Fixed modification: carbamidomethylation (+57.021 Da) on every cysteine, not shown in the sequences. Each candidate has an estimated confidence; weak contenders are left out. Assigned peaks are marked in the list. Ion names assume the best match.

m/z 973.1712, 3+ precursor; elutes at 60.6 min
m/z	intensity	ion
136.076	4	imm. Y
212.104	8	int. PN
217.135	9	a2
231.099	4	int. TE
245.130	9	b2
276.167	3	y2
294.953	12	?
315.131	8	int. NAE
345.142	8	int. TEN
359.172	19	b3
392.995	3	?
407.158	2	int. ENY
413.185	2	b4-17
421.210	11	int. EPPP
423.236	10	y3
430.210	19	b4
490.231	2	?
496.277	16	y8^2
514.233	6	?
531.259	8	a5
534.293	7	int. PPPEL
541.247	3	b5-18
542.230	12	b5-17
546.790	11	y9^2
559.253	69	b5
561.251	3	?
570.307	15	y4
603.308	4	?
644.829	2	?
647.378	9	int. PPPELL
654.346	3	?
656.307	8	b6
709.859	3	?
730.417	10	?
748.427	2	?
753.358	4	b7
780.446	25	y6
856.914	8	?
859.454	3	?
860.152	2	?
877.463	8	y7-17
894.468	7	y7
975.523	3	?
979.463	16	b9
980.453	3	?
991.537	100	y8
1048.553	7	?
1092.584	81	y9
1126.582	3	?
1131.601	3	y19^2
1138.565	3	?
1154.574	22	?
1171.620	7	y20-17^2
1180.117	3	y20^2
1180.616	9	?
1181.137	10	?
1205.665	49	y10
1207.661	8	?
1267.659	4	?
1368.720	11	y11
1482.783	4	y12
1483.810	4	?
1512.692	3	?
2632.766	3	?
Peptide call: PFNAEPPPELLTENYITPNPIFFTR
Posterior probability: 99%
Runners-up: -
Cleavages seen: 17 of 24; From protein: Sulfite oxidase, mitochondrial (SUOX, P51687); Location: 193-217; Measured neutral mass: 2916.492 Da

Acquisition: Organism: Homo sapiens. Digestion: trypsin. Fragmentation was done with HCD.